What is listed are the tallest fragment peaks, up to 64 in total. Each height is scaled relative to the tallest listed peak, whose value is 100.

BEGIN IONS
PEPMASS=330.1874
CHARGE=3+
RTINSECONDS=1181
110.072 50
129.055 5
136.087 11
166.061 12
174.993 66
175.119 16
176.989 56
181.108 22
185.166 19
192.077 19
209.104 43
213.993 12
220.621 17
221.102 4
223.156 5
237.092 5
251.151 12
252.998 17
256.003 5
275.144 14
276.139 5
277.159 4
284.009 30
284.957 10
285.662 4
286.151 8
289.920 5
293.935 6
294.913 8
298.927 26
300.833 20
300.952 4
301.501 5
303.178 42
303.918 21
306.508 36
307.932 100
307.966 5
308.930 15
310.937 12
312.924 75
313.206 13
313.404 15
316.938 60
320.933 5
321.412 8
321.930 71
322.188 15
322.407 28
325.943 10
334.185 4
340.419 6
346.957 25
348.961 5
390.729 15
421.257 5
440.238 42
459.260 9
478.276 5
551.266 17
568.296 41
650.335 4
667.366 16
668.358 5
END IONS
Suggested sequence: AHLVQHQR
Confidence: 0.99
Mods: none; Molecular formula: C42H69N17O11; Explained intensity: 33%; Residues whose order the peaks leave open: none
Peak labels:
y1: 175.119
y2: 303.178
y3: 440.238
y3(2+): 220.621
y4: 568.296
y5: 667.366
y5(2+): 334.185
y6(2+): 390.729
y7(2+): 459.260
y7(3+): 306.508
b2: 209.104
b3: 322.188
b4: 421.257
y2-NH3: 286.151
y4-NH3: 551.266
y4-NH3(2+): 276.139
y5-NH3: 650.335
b6-H2O: 668.358
a2: 181.108
int HLVQ: 478.276
immonium H: 110.072

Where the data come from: The biological material was derived from Homo sapiens. MS2 fragmentation method: HCD.